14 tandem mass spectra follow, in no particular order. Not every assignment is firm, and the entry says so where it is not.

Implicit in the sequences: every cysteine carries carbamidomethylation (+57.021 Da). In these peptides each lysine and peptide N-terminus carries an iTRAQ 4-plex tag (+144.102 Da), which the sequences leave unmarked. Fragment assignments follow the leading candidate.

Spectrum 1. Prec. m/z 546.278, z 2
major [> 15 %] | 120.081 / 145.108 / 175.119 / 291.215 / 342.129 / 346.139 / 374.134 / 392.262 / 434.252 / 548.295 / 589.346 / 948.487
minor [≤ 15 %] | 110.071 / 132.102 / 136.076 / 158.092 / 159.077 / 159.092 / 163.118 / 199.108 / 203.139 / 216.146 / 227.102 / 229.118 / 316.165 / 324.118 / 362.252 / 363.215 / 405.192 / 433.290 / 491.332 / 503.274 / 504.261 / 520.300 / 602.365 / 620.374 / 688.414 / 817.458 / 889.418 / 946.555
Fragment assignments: 132.102 [y1 +L] | 203.139 [y2 +A] | 216.146 [b1 +A] | 363.215 [b2 +F] | 434.252 [b3 +A] | 548.295 [b4 +N] | 889.418 [b7 +PED] | 520.300 [a4] | 324.118 [PED-H2O internal] | 342.129 [PED internal] | 120.081 [imm. F] | 145.108 [cleaved tag]
Putative peptide: AFANPEDAL (confidence 0.99)
Modifications: only the fixed ones
Explained intensity: 44%
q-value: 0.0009

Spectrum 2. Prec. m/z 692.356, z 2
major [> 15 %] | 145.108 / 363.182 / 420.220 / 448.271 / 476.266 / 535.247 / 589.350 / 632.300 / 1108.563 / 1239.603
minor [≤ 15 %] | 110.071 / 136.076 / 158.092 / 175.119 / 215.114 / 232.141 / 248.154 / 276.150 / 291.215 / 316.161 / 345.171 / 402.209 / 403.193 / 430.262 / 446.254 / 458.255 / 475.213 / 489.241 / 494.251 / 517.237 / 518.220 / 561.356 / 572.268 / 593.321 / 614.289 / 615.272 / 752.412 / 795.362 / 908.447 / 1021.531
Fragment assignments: 175.119 [y1 +R] | 232.141 [y2 +G] | 420.220 [y4 +ST] | 535.247 [y5 +N(+0.98)] | 632.300 [y6 +P] | 795.362 [y7 +Y] | 908.447 [y8 +L] | 1021.531 [y9 +L] | 1108.563 [y10 +S] | 276.150 [b1 +M] | 363.182 [b2 +S] | 476.266 [b3 +L] | 589.350 [b4 +L] | 752.412 [b5 +Y] | 158.092 [y1-NH3] | 215.114 [y2-NH3] | 316.161 [y3-NH3] | 402.209 [y4-H2O] | 403.193 [y4-NH3] | 517.237 [y5-H2O] | 518.220 [y5-NH3] | 614.289 [y6-H2O] | 615.272 [y6-NH3] | 345.171 [b2-H2O] | 458.255 [b3-H2O] | 248.154 [a1] | 448.271 [a3] | 561.356 [a4] | 136.076 [imm. Y] | 145.108 [cleaved tag]
Putative peptide: MSLLYPN(+0.98)STGR (confidence 0.99)
Modifications: deamidation on N7
Explained intensity: 88%
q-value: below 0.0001

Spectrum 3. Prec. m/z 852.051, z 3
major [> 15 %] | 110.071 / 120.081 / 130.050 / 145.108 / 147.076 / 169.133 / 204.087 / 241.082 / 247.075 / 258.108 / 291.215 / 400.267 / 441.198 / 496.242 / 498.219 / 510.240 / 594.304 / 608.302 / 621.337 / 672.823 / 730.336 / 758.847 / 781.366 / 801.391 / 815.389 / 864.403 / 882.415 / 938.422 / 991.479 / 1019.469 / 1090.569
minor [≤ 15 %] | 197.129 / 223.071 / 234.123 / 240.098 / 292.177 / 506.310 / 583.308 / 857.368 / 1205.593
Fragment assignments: 147.076 [y1 +Q] | 292.177 [b1 +F] | 506.310 [b3 +TL] | 621.337 [b4 +D] | 781.366 [b5 +C] | 882.415 [b6 +T] | 1019.469 [b7 +H] | 510.240 [b7(2+)] | 608.302 [b9(2+) +PV] | 672.823 [b10(2+) +E] | 730.336 [b11(2+) +D] | 758.847 [b12(2+) +G] | 815.389 [b13(2+) +I] | 938.422 [b15(2+) +MD] | 130.050 [y1-NH3] | 258.108 [y2-H2O] | 864.403 [b6-H2O] | 991.479 [a7] | 169.133 [PV-CO internal] | 197.129 [PV internal] | 247.075 [MD internal] | 441.198 [PVED internal] | 498.219 [PVEDG internal] | 110.071 [imm. H] | 120.081 [imm. F] | 145.108 [cleaved tag]
Putative peptide: FTLDCTHPVEDGIMDAANFEQ (confidence 0.99)
Modifications: only the fixed ones
Explained intensity: 75%
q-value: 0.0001

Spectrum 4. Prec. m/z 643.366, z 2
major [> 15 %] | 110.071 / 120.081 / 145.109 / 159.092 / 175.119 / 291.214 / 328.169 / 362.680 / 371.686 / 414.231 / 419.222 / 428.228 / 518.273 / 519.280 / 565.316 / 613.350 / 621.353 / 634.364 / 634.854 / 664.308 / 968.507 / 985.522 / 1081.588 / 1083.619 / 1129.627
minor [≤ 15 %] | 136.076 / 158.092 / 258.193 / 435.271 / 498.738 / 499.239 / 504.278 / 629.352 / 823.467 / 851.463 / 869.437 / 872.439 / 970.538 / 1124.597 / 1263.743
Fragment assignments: 175.119 [y1 +R] | 435.271 [y3 +FL] | 258.193 [b1 +L] | 851.463 [b6] | 158.092 [y1-NH3] | 823.467 [a6] | 634.364 [precursor-H2O(2+)] | 634.854 [precursor-NH3(2+)] | 120.081 [imm. F] | 145.109 [cleaved tag]
Putative peptide: LVTLEEFLR + a sodium ion in place of a proton (+21.982 Da) (site open) (confidence 0.30)

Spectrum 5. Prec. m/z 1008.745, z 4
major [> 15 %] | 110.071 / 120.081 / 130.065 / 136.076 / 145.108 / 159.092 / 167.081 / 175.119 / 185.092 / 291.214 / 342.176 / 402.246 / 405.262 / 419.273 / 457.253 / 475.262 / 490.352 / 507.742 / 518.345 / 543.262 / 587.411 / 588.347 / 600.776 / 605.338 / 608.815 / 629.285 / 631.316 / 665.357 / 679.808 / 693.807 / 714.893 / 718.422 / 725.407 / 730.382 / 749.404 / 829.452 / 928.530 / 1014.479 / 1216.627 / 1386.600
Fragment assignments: 175.119 [y1 +R] | 631.316 [y7] | 730.382 [y8 +V] | 829.452 [y9 +V] | 587.411 [b3 +LGK] | 928.530 [b6 +PED] | 1216.627 [b9 +CAG] | 608.815 [b9(2+)] | 665.357 [b10(2+) +I] | 714.893 [b11(2+) +V] | 342.176 [y3-NH3] | 749.404 [b12-H2O(2+)] | 120.081 [imm. F] | 136.076 [imm. Y] | 145.108 [cleaved tag]
Putative peptide: LGKPEDCAGIVSFLCSEDASYIN(+0.98)GETVVVGGGTPSR picked at isotope +1 (confidence 0.85)
Modifications: deamidation on N23
Explained intensity: 40%

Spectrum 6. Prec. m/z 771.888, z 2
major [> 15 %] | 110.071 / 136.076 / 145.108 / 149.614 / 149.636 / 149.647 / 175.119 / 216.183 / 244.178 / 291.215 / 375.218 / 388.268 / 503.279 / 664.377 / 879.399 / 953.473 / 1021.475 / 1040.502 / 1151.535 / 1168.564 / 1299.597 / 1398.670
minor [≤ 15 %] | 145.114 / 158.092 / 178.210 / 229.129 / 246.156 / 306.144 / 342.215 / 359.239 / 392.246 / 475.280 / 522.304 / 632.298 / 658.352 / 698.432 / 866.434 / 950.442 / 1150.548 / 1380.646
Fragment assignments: 175.119 [y1 +R] | 246.156 [y2 +A] | 359.239 [y3 +L] | 522.304 [y4 +Y] | 664.377 [y6 +AA] | 866.434 [y8 +SD] | 953.473 [y9 +S] | 1040.502 [y10 +S] | 1168.564 [y11 +Q] | 1299.597 [y12 +M] | 244.178 [b1 +V] | 375.218 [b2 +M] | 503.279 [b3 +Q] | 879.399 [b7] | 950.442 [b8 +A] | 1021.475 [b9 +A] | 158.092 [y1-NH3] | 229.129 [y2-NH3] | 342.215 [y3-NH3] | 1150.548 [y11-H2O] | 1151.535 [y11-NH3] | 216.183 [a1] | 475.280 [a3] | 306.144 [AAY internal] | 136.076 [imm. Y] | 145.108 [cleaved tag]
Putative peptide: VMQSSSDAAYLAR (confidence 0.99)
Modifications: only the fixed ones
Explained intensity: 74%
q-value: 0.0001

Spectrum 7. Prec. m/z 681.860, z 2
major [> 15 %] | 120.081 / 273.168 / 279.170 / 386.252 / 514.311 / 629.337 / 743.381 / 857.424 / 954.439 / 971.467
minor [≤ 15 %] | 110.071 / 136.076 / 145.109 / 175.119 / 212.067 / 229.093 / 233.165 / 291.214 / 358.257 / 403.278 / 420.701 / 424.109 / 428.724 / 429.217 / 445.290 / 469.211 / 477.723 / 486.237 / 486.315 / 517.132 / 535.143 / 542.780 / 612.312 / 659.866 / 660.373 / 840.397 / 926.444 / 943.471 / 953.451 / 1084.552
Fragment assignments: 279.170 [y2 +FL] | 273.168 [b1 +Q] | 386.252 [b2 +I] | 514.311 [b3 +Q] | 629.337 [b4 +D] | 743.381 [b5 +N] | 857.424 [b6 +N] | 971.467 [b7 +N] | 1084.552 [b8 +I] | 612.312 [b4-NH3] | 840.397 [b6-NH3] | 953.451 [b7-H2O] | 954.439 [b7-NH3] | 358.257 [a2] | 486.315 [a3] | 943.471 [a7] | 229.093 [NN internal] | 120.081 [imm. F] | 145.109 [cleaved tag]
Putative peptide: QIQDNNNIFL (confidence 0.99)
Modifications: only the fixed ones
Explained intensity: 77%
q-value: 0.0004

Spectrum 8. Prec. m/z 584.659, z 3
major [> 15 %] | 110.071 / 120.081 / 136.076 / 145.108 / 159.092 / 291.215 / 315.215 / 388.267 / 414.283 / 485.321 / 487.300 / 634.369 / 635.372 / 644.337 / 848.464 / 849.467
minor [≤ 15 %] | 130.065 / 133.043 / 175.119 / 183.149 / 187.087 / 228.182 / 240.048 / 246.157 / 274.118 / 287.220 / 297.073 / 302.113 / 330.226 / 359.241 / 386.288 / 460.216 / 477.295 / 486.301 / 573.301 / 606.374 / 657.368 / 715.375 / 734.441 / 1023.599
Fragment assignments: 460.216 [b3 +EAN(+0.98)] | 573.301 [b4 +L] | 644.337 [b5 +A] | 715.375 [b6 +A] | 246.157 [a1] | 120.081 [imm. F] | 145.108 [cleaved tag]
Putative peptide: EAN(+0.98)LAAAFGKPINF (confidence 0.30)

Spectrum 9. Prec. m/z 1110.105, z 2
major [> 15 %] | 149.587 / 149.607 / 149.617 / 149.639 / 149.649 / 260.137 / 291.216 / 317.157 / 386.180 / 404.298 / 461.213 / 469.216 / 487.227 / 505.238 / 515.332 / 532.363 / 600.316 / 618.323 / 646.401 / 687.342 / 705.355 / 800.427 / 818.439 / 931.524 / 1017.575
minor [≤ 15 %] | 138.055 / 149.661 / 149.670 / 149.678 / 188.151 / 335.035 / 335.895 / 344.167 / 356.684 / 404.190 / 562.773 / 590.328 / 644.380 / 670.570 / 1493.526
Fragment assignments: 291.216 [y1 +K] | 404.298 [y2 +L] | 532.363 [y3 +Q] | 646.401 [y4 +N] | 1017.575 [y7 +EEI] | 260.137 [b1 +N(+0.98)] | 317.157 [b2 +G] | 404.190 [b3 +S] | 505.238 [b4 +T] | 618.323 [b5 +I] | 705.355 [b6 +S] | 818.439 [b7 +L] | 931.524 [b8 +L] | 515.332 [y3-NH3] | 386.180 [b3-H2O] | 487.227 [b4-H2O] | 600.316 [b5-H2O] | 687.342 [b6-H2O] | 800.427 [b7-H2O] | 590.328 [a5]
Putative peptide: N(+0.98)GSTISLLAAEEEINQLK (confidence 0.99)
Modifications: deamidation on N1
Explained intensity: 64%
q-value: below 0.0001

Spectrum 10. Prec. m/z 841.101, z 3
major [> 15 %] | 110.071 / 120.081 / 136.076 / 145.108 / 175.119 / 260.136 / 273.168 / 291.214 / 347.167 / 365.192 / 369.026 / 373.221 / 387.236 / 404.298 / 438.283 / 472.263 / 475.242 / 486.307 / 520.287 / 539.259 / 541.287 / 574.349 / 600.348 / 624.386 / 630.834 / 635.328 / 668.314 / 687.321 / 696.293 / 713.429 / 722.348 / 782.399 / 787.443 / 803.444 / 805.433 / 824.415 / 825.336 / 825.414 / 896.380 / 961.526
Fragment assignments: 175.119 [y1 +R] | 475.242 [y3 +HY] | 687.321 [y5 +PD] | 630.834 [y9(2+)] | 273.168 [b1 +Q] | 472.263 [b3 +AQ] | 635.328 [b4 +Y] | 805.433 [b6 +LG] | 574.349 [GPFK internal] | 110.071 [imm. H] | 120.081 [imm. F] | 136.076 [imm. Y] | 145.108 [cleaved tag]
Putative peptide: QAQYLGMPIN(+0.98)GPFKPDHYR (confidence 0.85)
Modifications: deamidation on N10
Explained intensity: 39%

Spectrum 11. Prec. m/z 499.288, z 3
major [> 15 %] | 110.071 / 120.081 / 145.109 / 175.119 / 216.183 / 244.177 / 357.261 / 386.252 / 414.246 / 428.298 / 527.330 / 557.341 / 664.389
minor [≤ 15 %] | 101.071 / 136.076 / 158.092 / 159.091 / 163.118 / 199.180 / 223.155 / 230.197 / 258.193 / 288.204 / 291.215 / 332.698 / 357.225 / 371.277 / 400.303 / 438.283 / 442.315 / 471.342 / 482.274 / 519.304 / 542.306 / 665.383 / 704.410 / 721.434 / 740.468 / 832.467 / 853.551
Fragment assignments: 175.119 [y1 +R] | 288.204 [y2 +I] | 357.225 [y3 +S(-18.01)] | 414.246 [y4 +G] | 527.330 [y5 +I] | 664.389 [y6 +H] | 332.698 [y6(2+)] | 258.193 [b1 +L] | 371.277 [b2 +L] | 442.315 [b3 +A] | 557.341 [b4 +D] | 704.410 [b5 +F] | 832.467 [b6 +Q] | 158.092 [y1-NH3] | 230.197 [a1] | 101.071 [imm. Q] | 110.071 [imm. H] | 120.081 [imm. F] | 145.109 [cleaved tag]
Putative peptide: LLADFQHIGS(-18.01)IR (confidence 0.90)
Modifications: dehydration on S10
Explained intensity: 52%
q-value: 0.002

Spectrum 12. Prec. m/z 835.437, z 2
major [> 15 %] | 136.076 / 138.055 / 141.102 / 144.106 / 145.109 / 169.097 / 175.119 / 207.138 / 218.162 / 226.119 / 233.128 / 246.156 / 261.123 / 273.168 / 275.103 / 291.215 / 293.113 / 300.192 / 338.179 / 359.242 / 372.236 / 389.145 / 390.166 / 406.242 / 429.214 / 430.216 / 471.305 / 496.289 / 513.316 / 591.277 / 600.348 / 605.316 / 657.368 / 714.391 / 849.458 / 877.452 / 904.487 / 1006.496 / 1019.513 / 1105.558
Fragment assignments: 175.119 [y1 +R] | 513.316 [y4 +PQI] | 904.487 [y7 +EYV] | 1019.513 [y8 +N(+0.98)] | 246.156 [b1 +T] | 359.242 [b2 +L] | 496.289 [y4-NH3] | 218.162 [a1] | 136.076 [imm. Y] | 145.109 [cleaved tag]
Putative peptide: TLYEN(+0.98)EYVPQIR (confidence 0.65); or TLYENEYVPQIR picked at isotope +1 (confidence 0.10)

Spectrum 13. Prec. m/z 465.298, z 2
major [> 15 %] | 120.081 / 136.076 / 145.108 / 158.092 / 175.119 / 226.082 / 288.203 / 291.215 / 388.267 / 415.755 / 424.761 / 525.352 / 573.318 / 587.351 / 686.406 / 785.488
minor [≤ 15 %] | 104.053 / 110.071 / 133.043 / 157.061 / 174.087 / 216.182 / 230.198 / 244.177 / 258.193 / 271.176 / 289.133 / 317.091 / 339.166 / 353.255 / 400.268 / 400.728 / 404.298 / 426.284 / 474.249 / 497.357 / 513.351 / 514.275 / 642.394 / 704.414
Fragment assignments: 175.119 [y1 +R] | 288.203 [y2 +L] | 587.351 [y5 +GLE] | 244.177 [b1 +V] | 400.268 [b3 +VG] | 513.351 [b4 +L] | 642.394 [b5 +E] | 158.092 [y1-NH3] | 271.176 [y2-NH3] | 216.182 [a1] | 145.108 [cleaved tag]
Putative peptide: VVGLELR (confidence 0.99)
Modifications: only the fixed ones
Explained intensity: 28%
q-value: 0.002

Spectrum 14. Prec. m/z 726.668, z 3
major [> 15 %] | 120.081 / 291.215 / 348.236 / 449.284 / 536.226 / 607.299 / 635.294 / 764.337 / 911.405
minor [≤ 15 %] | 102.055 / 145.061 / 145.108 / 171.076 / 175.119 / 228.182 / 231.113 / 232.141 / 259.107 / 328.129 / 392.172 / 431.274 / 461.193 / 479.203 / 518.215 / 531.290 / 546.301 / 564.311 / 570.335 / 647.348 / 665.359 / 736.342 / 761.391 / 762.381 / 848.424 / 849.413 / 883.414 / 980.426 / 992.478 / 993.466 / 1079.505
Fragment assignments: 291.215 [y1 +K] | 348.236 [y2 +G] | 449.284 [y3 +T] | 564.311 [y4 +D] | 647.348 [y5 +T(-18.01)] | 761.391 [y6 +N] | 848.424 [y7 +S] | 992.478 [y9 +GS] | 1079.505 [y10 +S] | 232.141 [b1 +S] | 392.172 [b2 +C] | 479.203 [b3 +S] | 536.226 [b4 +G] | 635.294 [b5 +V] | 764.337 [b6 +E] | 911.405 [b7 +F] | 431.274 [y3-H2O] | 546.301 [y4-H2O] | 461.193 [b3-H2O] | 518.215 [b4-H2O] | 980.426 [b8-H2O] | 607.299 [a5] | 736.342 [a6] | 883.414 [a7] | 145.061 [SG internal] | 102.055 [imm. E] | 120.081 [imm. F] | 145.108 [cleaved tag]
Putative peptide: SCSGVEFSTSGSSNT(-18.01)DTGK (confidence 0.35); or SCSGVEFSTSGSS(-18.01)NTDTGK (confidence 0.35); or SCSGVEFSTSGS(-18.01)SNTDTGK (confidence 0.10)

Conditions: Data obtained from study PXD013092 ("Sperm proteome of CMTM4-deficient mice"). Species sampled: Mus musculus. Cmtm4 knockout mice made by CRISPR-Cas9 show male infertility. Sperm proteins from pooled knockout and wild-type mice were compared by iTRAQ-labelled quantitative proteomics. Conditions of this sample: material: sperm; itraq mix: Cmtm4 knockout and wild type. Digest: trypsin. Acquired on Q Exactive.